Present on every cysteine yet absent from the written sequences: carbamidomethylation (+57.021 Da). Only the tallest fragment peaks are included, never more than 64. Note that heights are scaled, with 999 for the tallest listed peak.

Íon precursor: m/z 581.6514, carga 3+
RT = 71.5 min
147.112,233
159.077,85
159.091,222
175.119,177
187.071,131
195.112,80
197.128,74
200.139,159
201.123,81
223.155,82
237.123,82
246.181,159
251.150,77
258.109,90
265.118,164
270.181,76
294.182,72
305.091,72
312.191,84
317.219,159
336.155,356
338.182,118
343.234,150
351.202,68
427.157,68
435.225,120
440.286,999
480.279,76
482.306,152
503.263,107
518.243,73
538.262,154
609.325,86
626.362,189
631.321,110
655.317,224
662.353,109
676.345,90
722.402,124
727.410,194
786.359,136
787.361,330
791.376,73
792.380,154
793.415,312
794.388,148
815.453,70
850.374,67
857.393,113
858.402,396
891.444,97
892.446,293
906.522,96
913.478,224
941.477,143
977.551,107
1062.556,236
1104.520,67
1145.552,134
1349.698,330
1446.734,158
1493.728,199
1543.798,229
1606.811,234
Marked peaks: 147.112 -> y_1 +K | 246.181 -> y_2 +V | 343.234 -> y_3 +P | 440.286 -> y_4 +P | 626.362 -> y_5 +W | 727.410 -> y_6 +T | 913.478 -> y_7 +W | 1349.698 -> y_11 | 1446.734 -> y_12 +P | 1543.798 -> y_13 +P | 200.139 -> b_2 +AK | 294.182 -> internal PPV | 503.263 -> internal PPPPN | 631.321 -> internal PPPPNQ | 159.091 -> immonium W
Best hit: AKPPPPNQWTWPPVK (confident)
Modified residues: none | Mass error: +1.1 ppm | Explained intensity: 34% | Protein match: NADH dehydrogenase [ubiquinone] 1 alpha subcomplex subunit 5 (g.12406, A0A1B6EI81) | Specificity: one end was not made by the enzyme | Stretches of unproven order: A1-K2, P5-Q8

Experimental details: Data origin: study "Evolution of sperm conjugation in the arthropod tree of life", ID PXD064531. The sample: organism: Cuerna striata; material: spermatostyles (pooled from several males); extract: SDS-PAGE gel slice, in-gel tryptic digest; fraction: gel slice 4. Proteolysis: trypsin. Instrument used: Orbitrap Fusion Lumos.